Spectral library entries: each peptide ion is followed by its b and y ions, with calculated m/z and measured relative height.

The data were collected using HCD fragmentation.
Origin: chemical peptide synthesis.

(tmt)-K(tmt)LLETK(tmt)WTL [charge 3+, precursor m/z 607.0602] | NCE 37
BEGIN PEAKS
132.102  3% y1
233.150  17% y2
294.218  68% b1^2
350.760  80% b2^2
407.302  95% b3^2
471.823  100% b4^2
522.347  27% b5^2
587.428  21% b1
700.512  14% b2
700.976  50% b6^2
776.487  39% y4
794.016  9% b7^2
813.596  9% b3
844.539  5% b8^2
877.534  42% y5
942.639  18% b4
1006.577  39% y6
1043.687  8% b5
1119.661  23% y7
1232.745  20% y8
END PEAKS

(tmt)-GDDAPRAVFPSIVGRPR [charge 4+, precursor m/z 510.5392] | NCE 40
BEGIN PEAKS
175.119  74% y1
214.640  2% y3^2
272.172  31% y2
287.192  12% b1
292.685  12% y5^2
349.227  6% y6^2
392.743  6% y7^2
402.219  48% b2
421.222  14% b6^2
428.273  10% y3
441.269  43% y8^2
456.740  14% b7^2
484.625  6% y13^3
485.294  31% y4
506.275  41% b8^2
508.304  55% y14^3
514.804  19% y9^2
517.246  100% b3
546.646  10% y15^3
564.338  6% y10^2
579.809  62% b9^2
584.363  26% y5
588.283  26% b4
599.856  16% y11^2
622.346  3% b16^3
671.851  31% b11^2
677.907  4% y12^2
697.447  7% y6
726.433  6% y13^2
728.393  4% b12^2
784.479  10% y7
881.532  8% y8
END PEAKS

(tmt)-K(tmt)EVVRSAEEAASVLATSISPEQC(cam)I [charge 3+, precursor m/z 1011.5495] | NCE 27
BEGIN PEAKS
292.133  15% y2
420.191  10% y3
549.234  2% y4
614.893  2% b7^2
646.286  85% y5
679.414  2% b8^2
733.319  46% y6
743.935  5% b9^2
779.454  4% b10^2
814.972  13% b11^2
846.403  2% y7
858.488  15% b12^2
908.022  29% b13^2
933.435  8% y8
964.565  43% b14^2
1000.083  41% b15^2
1034.482  7% y9
1050.607  41% b16^2
1094.123  16% b17^2
1105.519  6% y10
1150.665  19% b18^2
1194.181  100% b19^2
1218.604  4% y11
1307.229  15% b21^2
1371.258  16% b22^2
END PEAKS